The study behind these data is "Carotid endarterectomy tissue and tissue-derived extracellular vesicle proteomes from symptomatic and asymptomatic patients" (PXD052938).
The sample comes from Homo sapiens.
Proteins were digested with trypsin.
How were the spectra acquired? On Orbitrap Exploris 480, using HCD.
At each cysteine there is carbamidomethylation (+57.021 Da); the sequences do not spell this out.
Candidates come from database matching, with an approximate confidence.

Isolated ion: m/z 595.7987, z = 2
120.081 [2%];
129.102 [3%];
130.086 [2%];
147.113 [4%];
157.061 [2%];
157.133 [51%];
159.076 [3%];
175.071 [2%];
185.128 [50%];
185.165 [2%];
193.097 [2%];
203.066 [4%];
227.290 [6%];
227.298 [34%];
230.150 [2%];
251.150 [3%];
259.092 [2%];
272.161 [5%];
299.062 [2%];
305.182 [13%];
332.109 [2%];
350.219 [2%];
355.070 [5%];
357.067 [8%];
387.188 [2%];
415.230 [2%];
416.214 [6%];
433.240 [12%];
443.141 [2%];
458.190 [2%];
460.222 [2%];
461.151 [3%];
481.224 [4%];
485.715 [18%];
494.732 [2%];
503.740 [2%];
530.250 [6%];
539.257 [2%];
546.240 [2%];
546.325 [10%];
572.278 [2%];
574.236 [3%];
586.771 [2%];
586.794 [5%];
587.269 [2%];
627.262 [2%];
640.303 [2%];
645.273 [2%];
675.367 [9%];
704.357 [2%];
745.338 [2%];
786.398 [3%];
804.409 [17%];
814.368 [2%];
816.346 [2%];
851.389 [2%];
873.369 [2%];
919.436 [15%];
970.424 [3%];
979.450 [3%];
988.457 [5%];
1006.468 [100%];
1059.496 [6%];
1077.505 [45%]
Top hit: IASDEEIQGTK
Match probability: 0.99
Modified residues: none | Theoretical neutral mass: 1189.5826 Da | Precursor error: +0.2 ppm | Matched intensity: 77% | Backbone bonds with an ion: 9 of 10
Fragment assignments:
  129.102 y1-H2O
  130.086 y1-NH3
  147.113 y1
  157.133 a2
  159.076 int(AS)
  175.071 int(SD-CO)
  185.128 b2
  203.066 int(SD)
  230.150 y2-H2O
  259.092 int(EE)
  272.161 b3
  305.182 y3
  332.109 int(SDE)
  387.188 b4
  415.230 y4-H2O
  416.214 y4-NH3
  433.240 y4
  460.222 y8++
  461.151 int(SDEE)
  494.732 y9-H2O++
  503.740 y9++
  530.250 y10-H2O++
  539.257 y10++
  546.325 y5
  586.794 p-H2O++
  627.262 b6-H2O
  645.273 b6
  675.367 y6
  786.398 y7-H2O
  804.409 y7
  919.436 y8
  988.457 y9-H2O
  1006.468 y9
  1059.496 y10-H2O
  1077.505 y10